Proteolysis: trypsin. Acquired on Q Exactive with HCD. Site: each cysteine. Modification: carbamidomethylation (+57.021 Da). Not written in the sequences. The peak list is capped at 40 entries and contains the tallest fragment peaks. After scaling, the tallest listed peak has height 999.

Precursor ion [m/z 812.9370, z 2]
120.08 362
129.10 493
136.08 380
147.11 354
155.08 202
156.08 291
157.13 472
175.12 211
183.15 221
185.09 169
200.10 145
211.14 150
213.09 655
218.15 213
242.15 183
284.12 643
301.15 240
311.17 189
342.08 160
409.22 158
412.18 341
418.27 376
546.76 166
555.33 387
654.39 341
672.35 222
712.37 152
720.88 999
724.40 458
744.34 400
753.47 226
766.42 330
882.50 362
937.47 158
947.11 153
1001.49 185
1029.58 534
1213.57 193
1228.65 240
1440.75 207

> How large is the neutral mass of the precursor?
The expression (m/z − 1.00728) × 2 evaluates to 1623.859 Da.

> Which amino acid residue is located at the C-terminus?
Lysine [K].

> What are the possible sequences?
ALPDAQFEVVHSLAK
Certainty: confident
Close rivals: none in contention

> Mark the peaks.
| m/z | ion |
|---|---|
| 720.88 | y13++ |
| 213.09 | internal PD |
| 284.12 | internal PDA |
| 1029.58 | y9 |
| 129.10 | y1-H2O |
| 157.13 | a2 |
| 555.33 | y5 |
| 418.27 | y4 |
| 882.50 | y8 |
| 120.08 | immonium F |
| 147.11 | y1 |
| 412.18 | internal PDAQ |
| 654.39 | y6 |
| 1228.65 | y11 |
| 753.47 | y7 |
| 672.35 | y12++ |
| 183.15 | internal LP-CO |
| 218.15 | y2 |
| 1440.75 | y13 |
| 185.09 | internal PD-CO |
| 409.22 | internal HSLA |
| 712.37 | y13-NH3++ |
| 211.14 | internal LP |
| 200.10 | internal AQ |

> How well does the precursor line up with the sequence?
Error -1.6 ppm vs. calculated m/z 812.9383.

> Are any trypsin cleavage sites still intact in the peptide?
Missed sites: 0.